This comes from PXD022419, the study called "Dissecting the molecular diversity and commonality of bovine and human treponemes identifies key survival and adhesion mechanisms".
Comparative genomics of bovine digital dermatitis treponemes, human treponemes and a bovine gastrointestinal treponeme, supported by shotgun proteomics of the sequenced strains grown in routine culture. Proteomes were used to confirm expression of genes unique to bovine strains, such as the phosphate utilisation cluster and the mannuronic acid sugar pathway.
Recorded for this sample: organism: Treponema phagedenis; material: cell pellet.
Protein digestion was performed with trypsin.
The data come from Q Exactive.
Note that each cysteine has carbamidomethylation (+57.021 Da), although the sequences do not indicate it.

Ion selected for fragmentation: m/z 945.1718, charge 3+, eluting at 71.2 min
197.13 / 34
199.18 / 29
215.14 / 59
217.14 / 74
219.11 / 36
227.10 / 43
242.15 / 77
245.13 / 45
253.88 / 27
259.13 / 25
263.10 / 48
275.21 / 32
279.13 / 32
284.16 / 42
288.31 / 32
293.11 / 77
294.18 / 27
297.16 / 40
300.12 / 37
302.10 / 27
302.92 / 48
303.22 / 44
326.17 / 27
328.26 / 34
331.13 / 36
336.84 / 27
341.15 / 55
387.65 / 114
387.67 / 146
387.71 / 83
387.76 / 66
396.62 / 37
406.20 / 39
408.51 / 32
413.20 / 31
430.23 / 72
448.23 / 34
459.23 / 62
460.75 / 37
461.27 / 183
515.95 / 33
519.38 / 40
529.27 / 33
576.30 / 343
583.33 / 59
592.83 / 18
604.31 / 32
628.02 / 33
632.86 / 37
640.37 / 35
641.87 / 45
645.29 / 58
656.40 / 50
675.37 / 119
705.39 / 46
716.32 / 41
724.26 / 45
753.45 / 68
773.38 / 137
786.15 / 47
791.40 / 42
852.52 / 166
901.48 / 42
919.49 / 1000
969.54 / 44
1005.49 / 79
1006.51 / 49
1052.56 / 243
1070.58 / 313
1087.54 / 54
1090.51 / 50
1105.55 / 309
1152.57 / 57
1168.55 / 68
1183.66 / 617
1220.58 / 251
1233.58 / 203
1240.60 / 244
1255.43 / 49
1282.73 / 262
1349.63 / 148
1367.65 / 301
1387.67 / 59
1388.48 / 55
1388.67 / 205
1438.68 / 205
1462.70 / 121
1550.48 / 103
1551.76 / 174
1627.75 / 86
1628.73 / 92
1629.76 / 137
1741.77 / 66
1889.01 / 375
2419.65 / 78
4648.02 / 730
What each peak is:
275.21: y2 +KK
461.27: y4 +GE
576.30: y5 +N[Deamidated]
675.37: y6 +V
919.49: y8 +PF
1105.55: y10 +GE
1220.58: y11 +D
1367.65: y12 +F
1438.68: y13 +A
1551.76: y14 +L
215.14: b2 +IT
1070.58: b10
1183.66: b11 +L
1282.73: b12 +V
641.87: b12++
901.48: y8-H2O
1087.54: y10-H2O
1349.63: y12-H2O
197.13: b2-H2O
284.16: b3-H2O
413.20: b4-H2O
1052.56: b10-H2O
583.33: b11-H2O++
632.86: b12-H2O++
217.14: int PF-CO
219.11: int AF
227.10: int EP
245.13: int PF
263.10: int FD
302.10: int DGE
326.17: int EPV
459.23: int PFVN[Deamidated]
645.29: int PFVN[Deamidated]GE
Matches:
* ITSEPVKDLSLVLAFDGEPFVN[Deamidated]GEKK (99%)
PTMs: deamidation on N22; Calculated monoisotopic mass: 2832.4797 Da; Matched intensity: 51%; Backbone bonds with an ion: 13 of 25; Residues the ladder does not order: I1-T2, S3-S10, G17-E18, P19-F20, G23-E24